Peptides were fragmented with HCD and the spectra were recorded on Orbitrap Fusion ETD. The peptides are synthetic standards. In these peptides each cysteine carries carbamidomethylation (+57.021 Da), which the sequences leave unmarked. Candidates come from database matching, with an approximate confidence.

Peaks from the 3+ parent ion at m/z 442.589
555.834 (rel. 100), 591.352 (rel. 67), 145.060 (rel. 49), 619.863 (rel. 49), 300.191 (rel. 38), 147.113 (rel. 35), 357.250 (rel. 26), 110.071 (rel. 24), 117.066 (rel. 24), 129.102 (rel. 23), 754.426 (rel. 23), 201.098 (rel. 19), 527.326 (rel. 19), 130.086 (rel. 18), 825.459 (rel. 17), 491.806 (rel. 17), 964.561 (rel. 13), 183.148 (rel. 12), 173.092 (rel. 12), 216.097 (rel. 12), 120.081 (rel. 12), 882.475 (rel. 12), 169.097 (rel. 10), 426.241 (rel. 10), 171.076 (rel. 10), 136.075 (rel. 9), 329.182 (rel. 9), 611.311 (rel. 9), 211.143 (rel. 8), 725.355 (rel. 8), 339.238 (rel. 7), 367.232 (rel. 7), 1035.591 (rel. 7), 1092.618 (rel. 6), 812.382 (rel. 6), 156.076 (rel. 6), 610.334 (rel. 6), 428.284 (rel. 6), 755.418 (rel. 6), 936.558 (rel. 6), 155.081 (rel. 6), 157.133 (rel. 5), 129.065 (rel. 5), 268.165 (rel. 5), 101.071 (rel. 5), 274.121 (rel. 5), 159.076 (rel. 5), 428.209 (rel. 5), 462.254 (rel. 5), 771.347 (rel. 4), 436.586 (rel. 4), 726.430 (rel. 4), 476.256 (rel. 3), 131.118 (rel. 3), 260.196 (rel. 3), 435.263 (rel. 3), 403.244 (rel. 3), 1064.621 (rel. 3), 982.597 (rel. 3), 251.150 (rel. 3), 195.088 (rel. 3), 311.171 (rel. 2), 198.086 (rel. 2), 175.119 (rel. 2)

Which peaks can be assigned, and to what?
147.113 [y1+] | 260.196 [y2+] | 357.250 [y3+] | 428.284 [y4+] | 435.263 [y8++] | 982.597 [y9+] | 491.806 [y9++] | 527.326 [y10++] | 555.834 [y11++] | 591.352 [y12++] | 619.863 [y13++] | 145.060 [b2+] | 216.097 [b3+] | 129.102 [y1-H2O+] | 130.086 [y1-NH3+] | 339.238 [y3-H2O+] | 198.086 [b3-H2O+] | 725.355 [b8-NH3+] | 476.256 [b11-H2O++] | 117.066 [a2+] | 436.586 [prec-H2O+++] | 101.071 [int. GA-CO] | 129.065 [int. GA] | 169.097 [int. AP] | 183.148 [int. PI-CO] | 211.143 [int. PI] | 268.165 [int. VAP]

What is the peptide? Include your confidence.
SGAGALERGVAPIK
Match confidence: 0.99
Also possible: none

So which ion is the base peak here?
The peak at m/z 555.834 is assigned to y11++, which represents the last 11 residues (GALERGVAPIK), charge 2+.